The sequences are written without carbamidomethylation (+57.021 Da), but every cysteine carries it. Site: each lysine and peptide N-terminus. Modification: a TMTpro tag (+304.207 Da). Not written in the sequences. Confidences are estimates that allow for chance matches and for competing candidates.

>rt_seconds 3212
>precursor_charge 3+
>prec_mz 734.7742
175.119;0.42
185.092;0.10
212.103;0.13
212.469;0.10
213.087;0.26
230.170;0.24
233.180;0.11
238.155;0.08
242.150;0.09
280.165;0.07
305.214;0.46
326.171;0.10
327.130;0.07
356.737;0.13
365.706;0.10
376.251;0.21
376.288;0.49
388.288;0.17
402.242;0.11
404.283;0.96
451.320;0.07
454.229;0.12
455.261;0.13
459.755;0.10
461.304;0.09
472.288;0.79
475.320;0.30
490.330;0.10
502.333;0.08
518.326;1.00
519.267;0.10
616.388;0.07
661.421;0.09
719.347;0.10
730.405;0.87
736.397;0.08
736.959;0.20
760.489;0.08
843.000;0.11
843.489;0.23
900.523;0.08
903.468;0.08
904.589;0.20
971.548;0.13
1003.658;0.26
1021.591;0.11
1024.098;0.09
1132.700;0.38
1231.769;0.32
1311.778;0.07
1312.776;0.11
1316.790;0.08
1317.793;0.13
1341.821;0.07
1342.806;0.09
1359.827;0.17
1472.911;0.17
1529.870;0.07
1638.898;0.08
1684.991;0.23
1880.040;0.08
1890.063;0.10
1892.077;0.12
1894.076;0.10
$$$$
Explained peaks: 518.33 b2 | 404.28 b1 | 730.41 b4 | 472.29 y4 | 376.29 a1 | 305.21 cleaved tag | 175.12 y1 | 1132.70 y7 | 1231.77 y8 | 213.09 PD internal | 1003.66 y6 | 1684.99 y12 | 843.49 b5 | 904.59 y5 | 736.96 y10^2+ | 1359.83 y9 | 1472.91 y10 | 212.10 NP internal | 971.55 b6 | 455.26 y4-NH3 | 454.23 PDLQ internal | 843.00 y12^2+ | 185.09 PS internal | 326.17 PDL internal | 490.33 a2 | 242.15 LQ internal | 1342.81 y9-NH3 | 661.42 EVK internal | 760.49 VEVK internal | 502.33 y6^2+ | 327.13 NPD internal | 616.39 y8^2+ | 1341.82 y9-H2O
Candidates, best first:
  VNPDLQVEVKPSIR | confident
Formula: C86[13C]14H170N22[15N]4O28 | Calculated monoisotopic mass: 2201.3029 Da | Precursor mass error: -1.0 ppm | Bond coverage: 10 of 13 | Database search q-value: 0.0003 | Protein's organism: Rattus norvegicus | Observed mass: 2201.301 Da

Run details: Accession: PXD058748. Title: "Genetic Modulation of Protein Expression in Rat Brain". Sample from Rattus norvegicus. Sample details: material: whole brain. Digestion of the proteins employed trypsin. How were the spectra acquired? On Orbitrap Fusion, using HCD.